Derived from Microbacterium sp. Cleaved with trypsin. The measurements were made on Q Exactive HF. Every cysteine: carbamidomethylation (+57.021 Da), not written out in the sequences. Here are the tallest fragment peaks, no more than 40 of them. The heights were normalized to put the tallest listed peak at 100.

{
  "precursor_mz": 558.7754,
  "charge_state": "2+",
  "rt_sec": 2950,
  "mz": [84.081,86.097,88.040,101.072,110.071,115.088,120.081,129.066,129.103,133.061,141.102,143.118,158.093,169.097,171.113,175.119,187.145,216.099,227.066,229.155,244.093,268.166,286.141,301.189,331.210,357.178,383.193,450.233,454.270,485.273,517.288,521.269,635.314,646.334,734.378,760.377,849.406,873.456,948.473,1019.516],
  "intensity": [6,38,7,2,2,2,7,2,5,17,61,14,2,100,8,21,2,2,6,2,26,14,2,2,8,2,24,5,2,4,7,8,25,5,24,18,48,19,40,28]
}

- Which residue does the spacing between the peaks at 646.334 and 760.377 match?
  Measured gap 114.043 versus residue mass 114.043: a match to asparagine (N).

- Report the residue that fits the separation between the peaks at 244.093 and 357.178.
  For a gap of 113.085, the match is leucine or isoleucine (L/I), with residue mass 113.084.

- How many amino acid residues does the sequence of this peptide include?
  Residues: 9.

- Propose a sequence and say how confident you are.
  DQLNEWGVR
Reliability: 99%
Next best: none close

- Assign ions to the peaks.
  - 86.097: imm L/I
- 244.093: b2
- 175.119: y1
- 873.456: y7
- 760.377: y6
- 331.210: y3
- 88.040: a1
- 517.288: y4
- 227.066: b2-NH3
- 646.334: y5
- 216.099: a2
- 357.178: b3
- 101.072: imm Q
- 158.093: y1-NH3

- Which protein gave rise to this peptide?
  Isoprenyl transferase (RSA3_02150, A0A147FBW5, Microbacterium testaceum), residues 113 to 121 (other genes whose proteins hold it: 4).

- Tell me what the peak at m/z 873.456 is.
  That's y7 at m/z 873.456, in other words the last 7 residues (LNEWGVR), charge 1+.

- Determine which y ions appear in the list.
  y1, y3, y4, y5, y6 and y7.